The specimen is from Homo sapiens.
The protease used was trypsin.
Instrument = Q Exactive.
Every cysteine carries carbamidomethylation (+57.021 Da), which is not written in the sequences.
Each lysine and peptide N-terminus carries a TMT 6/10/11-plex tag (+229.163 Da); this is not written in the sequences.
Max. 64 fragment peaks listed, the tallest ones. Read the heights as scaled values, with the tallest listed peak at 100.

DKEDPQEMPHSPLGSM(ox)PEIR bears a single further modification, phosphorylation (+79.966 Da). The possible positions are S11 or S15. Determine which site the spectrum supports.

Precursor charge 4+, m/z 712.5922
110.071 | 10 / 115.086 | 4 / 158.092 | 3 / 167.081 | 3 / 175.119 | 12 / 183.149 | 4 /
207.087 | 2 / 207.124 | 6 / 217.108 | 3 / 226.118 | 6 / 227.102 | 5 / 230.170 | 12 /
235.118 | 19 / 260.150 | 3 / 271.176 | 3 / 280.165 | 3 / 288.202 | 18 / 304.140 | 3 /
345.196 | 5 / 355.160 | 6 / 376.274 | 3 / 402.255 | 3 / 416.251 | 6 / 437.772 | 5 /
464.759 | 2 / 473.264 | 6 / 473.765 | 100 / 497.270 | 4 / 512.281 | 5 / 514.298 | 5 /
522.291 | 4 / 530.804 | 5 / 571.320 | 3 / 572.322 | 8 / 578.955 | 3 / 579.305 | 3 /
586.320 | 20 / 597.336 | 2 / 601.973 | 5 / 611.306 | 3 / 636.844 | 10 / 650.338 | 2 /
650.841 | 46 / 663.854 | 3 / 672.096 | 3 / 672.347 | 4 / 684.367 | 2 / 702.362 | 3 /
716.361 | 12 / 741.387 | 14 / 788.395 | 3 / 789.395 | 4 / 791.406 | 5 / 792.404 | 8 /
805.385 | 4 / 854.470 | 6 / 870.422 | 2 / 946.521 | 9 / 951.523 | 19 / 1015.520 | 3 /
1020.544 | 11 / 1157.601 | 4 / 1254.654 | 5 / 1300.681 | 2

With the modification on S11 there is a fit to y7 at 805.385 and y9 at 1015.520; with it on S15 there is not. Modified at S11: DKEDPQEMPHS(ph)PLGSM(ox)PEIR.

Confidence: 0.99
Peak identities: H immonium 110.07, y1-NH3 158.09, y1 175.12, int. PH-CO 207.12, int. PQ 226.12, int. PE 227.10, tag ion 230.17, int. PH 235.12, y2-NH3 271.18, y2 288.20, b1 345.20, int. PQE 355.16, b3++ 416.25, b4-H2O++ 464.76, b4++ 473.77, y4-NH3 497.27, y4 514.30, b5++ 522.29, b6++ 586.32, y5-CH4SO 597.34, y11-H3PO4++ 611.31, b7++ 650.84, y6-CH4SO 684.37, b8++ 716.36, y7-CH4SO 741.39, y7 805.39, y8-CH4SO 854.47, b4 946.52, y9-CH4SO 951.52, y9 1015.52, b7 1300.68